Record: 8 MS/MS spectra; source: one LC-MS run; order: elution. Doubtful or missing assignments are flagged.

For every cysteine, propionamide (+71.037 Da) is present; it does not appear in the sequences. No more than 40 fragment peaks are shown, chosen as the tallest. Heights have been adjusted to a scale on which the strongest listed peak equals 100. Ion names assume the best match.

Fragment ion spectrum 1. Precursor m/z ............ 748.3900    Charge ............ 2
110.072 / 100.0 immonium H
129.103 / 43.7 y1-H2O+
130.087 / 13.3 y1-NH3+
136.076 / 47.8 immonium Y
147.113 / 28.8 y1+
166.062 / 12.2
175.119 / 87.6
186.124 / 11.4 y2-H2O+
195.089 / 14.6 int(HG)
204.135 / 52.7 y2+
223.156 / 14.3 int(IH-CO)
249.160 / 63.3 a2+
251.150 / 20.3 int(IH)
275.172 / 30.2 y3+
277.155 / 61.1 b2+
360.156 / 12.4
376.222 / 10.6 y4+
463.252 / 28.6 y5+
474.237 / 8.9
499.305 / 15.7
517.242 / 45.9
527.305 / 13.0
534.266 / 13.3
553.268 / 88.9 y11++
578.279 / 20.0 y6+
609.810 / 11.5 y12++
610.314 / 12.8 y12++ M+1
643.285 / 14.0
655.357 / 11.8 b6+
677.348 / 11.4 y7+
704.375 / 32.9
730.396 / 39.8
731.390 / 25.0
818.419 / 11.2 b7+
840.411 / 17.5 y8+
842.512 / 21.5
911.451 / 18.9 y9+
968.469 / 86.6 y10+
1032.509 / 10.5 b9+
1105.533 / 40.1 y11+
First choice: LYIHGAYVDSTAGK via the M+1 peak - 99%

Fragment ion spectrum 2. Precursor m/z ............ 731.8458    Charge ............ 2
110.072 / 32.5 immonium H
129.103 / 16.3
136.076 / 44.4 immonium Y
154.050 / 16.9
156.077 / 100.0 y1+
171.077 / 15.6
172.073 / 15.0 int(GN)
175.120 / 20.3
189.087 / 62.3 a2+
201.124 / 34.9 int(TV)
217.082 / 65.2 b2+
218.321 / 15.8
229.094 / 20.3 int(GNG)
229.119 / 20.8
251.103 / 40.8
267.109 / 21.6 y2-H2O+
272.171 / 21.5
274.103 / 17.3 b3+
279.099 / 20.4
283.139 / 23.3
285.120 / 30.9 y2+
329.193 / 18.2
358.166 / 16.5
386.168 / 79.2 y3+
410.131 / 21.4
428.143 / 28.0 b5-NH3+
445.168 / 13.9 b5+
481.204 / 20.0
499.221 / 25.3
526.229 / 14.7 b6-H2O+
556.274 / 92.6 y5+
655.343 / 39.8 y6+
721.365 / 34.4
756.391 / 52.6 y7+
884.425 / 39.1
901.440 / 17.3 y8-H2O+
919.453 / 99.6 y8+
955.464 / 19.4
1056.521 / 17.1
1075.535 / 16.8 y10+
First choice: SEGNGVYTVGITEH - 99%

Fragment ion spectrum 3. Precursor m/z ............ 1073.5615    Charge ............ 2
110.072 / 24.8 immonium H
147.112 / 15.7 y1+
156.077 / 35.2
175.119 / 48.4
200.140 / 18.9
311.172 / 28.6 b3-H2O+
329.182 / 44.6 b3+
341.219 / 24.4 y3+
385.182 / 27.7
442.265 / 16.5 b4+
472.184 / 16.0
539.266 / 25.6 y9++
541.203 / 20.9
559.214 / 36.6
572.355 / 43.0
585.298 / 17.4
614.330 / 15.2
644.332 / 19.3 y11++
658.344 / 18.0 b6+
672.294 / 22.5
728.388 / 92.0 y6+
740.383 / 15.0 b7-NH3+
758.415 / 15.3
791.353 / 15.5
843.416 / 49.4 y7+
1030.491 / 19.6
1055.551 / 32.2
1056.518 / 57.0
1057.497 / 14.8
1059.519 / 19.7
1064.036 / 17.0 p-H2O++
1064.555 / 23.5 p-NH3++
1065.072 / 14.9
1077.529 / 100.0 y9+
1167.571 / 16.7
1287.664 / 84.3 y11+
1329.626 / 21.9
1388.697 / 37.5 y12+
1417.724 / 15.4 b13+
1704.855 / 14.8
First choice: ITNITDVTPIPHN(deam)GCRPPK via the M+1 peak - 75%

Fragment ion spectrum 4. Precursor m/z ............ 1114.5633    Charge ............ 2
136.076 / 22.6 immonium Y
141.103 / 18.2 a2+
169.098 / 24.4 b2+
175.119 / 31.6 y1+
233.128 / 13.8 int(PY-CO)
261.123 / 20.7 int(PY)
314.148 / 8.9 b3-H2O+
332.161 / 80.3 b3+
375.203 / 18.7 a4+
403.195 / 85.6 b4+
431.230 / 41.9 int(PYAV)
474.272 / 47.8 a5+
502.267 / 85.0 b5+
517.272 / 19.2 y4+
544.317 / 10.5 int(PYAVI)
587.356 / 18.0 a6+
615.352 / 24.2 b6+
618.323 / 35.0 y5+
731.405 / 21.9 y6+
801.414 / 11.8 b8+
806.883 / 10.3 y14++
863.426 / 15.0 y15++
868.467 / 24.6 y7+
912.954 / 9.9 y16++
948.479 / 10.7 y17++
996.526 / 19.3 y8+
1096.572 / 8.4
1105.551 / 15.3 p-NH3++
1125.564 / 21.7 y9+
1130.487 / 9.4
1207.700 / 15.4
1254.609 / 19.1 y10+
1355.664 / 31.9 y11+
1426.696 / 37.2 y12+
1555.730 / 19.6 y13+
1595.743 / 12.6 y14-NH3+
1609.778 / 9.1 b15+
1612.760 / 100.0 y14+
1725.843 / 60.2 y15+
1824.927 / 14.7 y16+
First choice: APYAVIGEATEEQHLTLNDR via the M+1 peak - 99%

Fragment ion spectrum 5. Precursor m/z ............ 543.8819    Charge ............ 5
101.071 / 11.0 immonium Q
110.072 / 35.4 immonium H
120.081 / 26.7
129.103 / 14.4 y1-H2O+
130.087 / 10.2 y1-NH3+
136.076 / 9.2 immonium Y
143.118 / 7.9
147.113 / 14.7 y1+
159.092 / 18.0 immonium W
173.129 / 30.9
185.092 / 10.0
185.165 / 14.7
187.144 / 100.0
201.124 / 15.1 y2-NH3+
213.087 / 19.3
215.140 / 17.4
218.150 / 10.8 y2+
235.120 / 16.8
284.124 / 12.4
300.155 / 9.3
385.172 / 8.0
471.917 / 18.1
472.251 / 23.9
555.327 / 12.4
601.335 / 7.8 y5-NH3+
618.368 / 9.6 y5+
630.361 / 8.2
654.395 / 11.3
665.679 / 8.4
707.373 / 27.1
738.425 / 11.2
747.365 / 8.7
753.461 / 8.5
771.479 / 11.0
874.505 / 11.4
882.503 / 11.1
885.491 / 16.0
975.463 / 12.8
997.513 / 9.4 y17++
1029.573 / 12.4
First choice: ICSIPHPSYHEEALAQHILTWAK - 60%

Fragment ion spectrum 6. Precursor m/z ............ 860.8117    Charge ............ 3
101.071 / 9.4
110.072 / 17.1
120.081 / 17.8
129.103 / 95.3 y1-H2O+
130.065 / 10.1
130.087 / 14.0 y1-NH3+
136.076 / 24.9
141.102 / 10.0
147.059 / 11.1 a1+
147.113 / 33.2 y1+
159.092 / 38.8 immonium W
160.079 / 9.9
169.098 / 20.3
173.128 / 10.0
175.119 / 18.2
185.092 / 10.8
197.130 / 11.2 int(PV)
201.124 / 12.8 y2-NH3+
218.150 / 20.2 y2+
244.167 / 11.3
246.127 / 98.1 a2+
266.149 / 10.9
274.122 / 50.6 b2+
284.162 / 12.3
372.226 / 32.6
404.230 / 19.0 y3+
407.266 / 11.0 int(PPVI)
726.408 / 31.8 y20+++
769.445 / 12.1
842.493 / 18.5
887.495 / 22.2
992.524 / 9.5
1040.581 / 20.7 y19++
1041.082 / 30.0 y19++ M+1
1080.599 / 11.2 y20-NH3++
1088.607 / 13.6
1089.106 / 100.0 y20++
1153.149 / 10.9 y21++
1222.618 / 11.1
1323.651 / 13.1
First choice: CVKPPVIIGDVSRPEAITVEWAK via the M+2 peak - 90%

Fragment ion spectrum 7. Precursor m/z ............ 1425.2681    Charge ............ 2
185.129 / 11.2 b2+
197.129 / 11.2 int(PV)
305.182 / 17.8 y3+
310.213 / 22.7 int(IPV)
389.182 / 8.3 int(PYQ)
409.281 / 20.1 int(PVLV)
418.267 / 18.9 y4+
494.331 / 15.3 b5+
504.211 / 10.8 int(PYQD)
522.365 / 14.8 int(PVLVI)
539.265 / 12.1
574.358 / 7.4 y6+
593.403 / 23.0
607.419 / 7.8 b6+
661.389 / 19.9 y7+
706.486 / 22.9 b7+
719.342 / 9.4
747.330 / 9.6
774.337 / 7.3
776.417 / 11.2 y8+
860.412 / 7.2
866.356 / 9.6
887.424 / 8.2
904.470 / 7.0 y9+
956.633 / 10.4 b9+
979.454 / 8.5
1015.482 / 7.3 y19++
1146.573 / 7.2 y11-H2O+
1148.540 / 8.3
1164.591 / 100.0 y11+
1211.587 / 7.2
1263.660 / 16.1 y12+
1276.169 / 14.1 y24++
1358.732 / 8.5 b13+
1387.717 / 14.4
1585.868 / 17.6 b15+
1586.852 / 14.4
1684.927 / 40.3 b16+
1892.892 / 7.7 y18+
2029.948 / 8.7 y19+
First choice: IAIPVLVIHGDDDQVVPYQDSGVLSAK via the M+1 peak - 99%

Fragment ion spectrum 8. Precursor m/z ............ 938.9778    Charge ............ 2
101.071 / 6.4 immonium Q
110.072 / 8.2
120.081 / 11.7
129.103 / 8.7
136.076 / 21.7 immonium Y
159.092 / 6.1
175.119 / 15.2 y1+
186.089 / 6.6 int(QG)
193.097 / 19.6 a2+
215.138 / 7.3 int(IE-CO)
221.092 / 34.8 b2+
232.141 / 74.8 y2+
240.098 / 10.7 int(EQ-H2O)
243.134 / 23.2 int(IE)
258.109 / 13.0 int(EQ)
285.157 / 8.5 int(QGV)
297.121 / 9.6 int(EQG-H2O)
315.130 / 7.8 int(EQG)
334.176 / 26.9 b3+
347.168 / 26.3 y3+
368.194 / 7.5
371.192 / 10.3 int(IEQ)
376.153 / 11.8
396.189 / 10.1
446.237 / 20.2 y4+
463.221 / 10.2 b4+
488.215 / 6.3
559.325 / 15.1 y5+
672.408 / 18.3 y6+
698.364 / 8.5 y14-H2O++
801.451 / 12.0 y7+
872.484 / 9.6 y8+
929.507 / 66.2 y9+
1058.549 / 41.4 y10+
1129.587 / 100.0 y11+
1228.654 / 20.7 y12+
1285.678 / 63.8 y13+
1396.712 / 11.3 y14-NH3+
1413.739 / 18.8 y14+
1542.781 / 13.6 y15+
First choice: GYIEQGVAEGAELLVDGR via the M+1 peak - 99%

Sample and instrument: Digestion protease: trypsin. The instrument was Q Exactive.